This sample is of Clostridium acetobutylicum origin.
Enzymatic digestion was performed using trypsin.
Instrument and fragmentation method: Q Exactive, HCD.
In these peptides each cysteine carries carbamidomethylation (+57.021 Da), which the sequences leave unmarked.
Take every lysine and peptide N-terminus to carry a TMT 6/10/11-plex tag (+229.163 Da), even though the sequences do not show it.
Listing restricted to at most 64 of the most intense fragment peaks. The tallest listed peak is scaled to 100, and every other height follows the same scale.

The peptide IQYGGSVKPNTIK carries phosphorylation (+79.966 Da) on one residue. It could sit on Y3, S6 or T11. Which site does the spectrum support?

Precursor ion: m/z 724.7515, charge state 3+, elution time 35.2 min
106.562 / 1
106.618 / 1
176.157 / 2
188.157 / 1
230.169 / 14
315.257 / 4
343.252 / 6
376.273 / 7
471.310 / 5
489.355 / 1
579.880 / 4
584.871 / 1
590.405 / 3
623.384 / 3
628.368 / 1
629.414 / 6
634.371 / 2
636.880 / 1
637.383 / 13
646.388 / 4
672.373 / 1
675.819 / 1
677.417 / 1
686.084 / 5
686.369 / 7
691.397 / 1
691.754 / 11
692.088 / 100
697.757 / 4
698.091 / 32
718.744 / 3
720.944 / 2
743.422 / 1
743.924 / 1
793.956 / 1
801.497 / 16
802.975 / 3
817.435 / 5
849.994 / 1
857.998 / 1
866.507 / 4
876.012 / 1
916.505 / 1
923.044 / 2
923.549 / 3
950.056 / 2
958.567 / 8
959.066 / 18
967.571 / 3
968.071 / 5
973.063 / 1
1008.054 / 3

Site assignment: S6 (IQYGGS(ph)VKPNTIK). Supporting ion data: b3 at 634.371 and b4 at 691.397. Fit: S6, not Y3. Modification at S6 explains y7++ at 629.414, b8++ at 686.369 and y5 at 801.497; modification at T11 does not.

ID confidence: confident, 99%
Peak assignments: {"intact tag": 230.169, "a1": 315.257, "b1": 343.252, "y1": 376.273, "b2": 471.310, "y2": 489.355, "y6++": 579.880, "y3": 590.405, "y7++": 629.414, "b3": 634.371, "b8-H3PO4++": 637.383, "b8++": 686.369, "b4": 691.397, "parent-H3PO4+++": 692.088, "parent-H2O+++": 718.744, "y10-H3PO4++": 720.944, "y5": 801.497, "b6-H3PO4": 817.435, "b12-H3PO4++": 849.994, "y12-H3PO4++": 866.507, "b7-H3PO4": 916.505}